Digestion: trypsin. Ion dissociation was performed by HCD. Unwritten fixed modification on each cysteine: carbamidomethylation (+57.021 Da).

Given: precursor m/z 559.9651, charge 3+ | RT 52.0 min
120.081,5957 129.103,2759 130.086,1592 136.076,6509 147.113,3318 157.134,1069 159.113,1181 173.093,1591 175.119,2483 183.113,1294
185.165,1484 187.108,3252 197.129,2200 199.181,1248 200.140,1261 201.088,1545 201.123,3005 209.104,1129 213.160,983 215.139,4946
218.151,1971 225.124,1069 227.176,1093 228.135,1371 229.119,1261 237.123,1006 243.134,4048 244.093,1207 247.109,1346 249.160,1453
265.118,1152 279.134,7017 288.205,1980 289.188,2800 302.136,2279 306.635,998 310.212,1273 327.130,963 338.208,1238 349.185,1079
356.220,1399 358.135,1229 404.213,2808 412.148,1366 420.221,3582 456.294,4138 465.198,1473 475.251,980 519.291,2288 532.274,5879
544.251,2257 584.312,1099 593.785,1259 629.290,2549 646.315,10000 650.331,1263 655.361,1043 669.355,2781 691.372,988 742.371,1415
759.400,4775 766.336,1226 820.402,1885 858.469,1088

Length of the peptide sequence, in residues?
Residue count: 16.

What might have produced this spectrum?
ELIYTAEVLNGADAAK (confidence 0.99)

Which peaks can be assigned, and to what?
147.11 is y1; 218.15 is y2; 289.19 is y3; 404.21 is y4; 475.25 is y5; 532.27 is y6; 646.32 is y7; 759.40 is y8; 858.47 is y9; 243.13 is b2; 356.22 is b3; 691.37 is b6; 820.40 is b7; 129.10 is y1-H2O; 130.09 is y1-NH3; 200.14 is y2-H2O; 201.12 is y2-NH3; 629.29 is y7-NH3; 742.37 is y8-NH3; 225.12 is b2-H2O; 338.21 is b3-H2O; 215.14 is a2; 173.09 is internal TA; 185.17 is internal VL-CO; 199.18 is internal LI-CO; 201.09 is internal AE; 213.16 is internal VL; 227.18 is internal LI; 228.14 is internal LN; 229.12 is internal EV; 237.12 is internal YT-CO; 244.09 is internal GAD; 247.11 is internal YT-H2O; 265.12 is internal YT; 302.14 is internal TAE; 358.14 is internal NGAD; 465.20 is internal YTAE; 136.08 is imm. Y

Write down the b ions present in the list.
b2, b3, b6 and b7.

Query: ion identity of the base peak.
That peak, m/z 646.315, is y7: the last 7 residues (NGADAAK), charge 1+.

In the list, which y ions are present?
y1, y2, y3, y4, y5, y6, y7, y8 and y9.

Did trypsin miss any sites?
It has none.